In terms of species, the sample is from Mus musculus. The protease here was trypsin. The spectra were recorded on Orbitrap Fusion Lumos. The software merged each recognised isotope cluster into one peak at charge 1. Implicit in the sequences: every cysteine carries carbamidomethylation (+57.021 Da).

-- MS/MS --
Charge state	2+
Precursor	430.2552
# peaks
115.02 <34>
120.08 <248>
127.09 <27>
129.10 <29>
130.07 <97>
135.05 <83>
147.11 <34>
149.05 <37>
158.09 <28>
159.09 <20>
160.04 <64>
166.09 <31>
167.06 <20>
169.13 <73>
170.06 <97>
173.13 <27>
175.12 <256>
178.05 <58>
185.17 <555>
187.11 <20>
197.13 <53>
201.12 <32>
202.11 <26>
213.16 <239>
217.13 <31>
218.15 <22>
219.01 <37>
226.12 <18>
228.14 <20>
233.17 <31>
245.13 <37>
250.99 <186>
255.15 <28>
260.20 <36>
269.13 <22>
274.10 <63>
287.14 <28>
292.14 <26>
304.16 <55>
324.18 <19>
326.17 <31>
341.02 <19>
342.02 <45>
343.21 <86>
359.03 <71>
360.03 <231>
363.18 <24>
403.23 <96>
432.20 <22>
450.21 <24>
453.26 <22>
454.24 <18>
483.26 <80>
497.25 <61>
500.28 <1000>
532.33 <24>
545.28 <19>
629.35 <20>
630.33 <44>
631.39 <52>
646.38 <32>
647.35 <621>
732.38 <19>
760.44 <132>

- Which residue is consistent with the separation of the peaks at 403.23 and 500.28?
  Gap of 97.05 observed, consistent with residue mass 97.05 for proline (P).

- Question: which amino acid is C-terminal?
  Arginine, symbol R.

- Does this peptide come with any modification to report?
  None to report.

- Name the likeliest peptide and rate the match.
  * VLFPVER (99%)

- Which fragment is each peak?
  y1	175.12
y2	304.16
y3	403.23
y4	500.28
y5	647.35
y5++	324.18
y6	760.44
b2	213.16
y1-NH3	158.09
y2-NH3	287.14
y4-NH3	483.26
y5-H2O	629.35
y5-NH3	630.33
a2	185.17
internal-PV-CO	169.13
internal-PV	197.13
internal-FP-CO	217.13
internal-FP	245.13
internal-PVE	326.17
imm F	120.08

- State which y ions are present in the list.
  y1, y2, y3, y4, y5 and y6.

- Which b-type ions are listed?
  b2.